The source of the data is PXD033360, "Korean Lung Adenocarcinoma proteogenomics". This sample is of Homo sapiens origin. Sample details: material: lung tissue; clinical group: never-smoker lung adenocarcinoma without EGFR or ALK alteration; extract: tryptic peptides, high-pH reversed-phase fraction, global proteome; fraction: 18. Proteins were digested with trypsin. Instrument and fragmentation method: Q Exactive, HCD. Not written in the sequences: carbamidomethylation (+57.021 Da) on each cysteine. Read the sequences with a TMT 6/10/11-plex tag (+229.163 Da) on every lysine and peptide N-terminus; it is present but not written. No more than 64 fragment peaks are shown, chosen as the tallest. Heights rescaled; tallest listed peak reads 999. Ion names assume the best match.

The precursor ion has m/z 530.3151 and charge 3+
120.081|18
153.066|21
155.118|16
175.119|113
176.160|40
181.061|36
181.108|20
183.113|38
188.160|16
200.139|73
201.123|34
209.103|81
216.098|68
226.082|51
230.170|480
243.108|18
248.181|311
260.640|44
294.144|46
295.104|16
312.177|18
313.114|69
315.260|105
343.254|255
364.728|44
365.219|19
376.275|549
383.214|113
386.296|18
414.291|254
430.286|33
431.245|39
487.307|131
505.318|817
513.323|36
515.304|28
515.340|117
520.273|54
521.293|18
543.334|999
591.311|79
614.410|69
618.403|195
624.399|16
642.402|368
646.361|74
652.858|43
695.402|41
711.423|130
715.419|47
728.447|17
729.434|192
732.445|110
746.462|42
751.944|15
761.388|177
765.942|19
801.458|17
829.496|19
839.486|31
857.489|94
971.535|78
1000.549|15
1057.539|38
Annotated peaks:
376.275	y_1 +K
505.318	y_2 +E
618.403	y_3 +I
732.445	y_4 +N
343.254	b_1 +L
414.291	b_2 +A
543.334	b_3 +E
642.402	b_4 +V
729.434	b_5 +S
857.489	b_6 +Q
971.535	b_7 +N
487.307	y_2-H2O
715.419	y_4-NH3
711.423	b_5-H2O
839.486	b_6-H2O
315.260	a_1
386.296	a_2
515.340	a_3
614.410	a_4
829.496	a_6
216.098	int(SQ)
243.108	int(QN)
230.170	tag ion
Top hit: LAEVSQNIEK 99%
Mods: only the fixed ones | Molecular formula: C64[13C]8H123N15[15N]2O22 | Theoretical neutral mass: 1587.9238 Da | Mass error: -0.2 ppm | Bonds covered: 9 of 9 | Protein match: Formin-binding protein 1 (FNBP1, Q96RU3) | Observed mass: 1587.923 Da | Order not shown by the fragments: none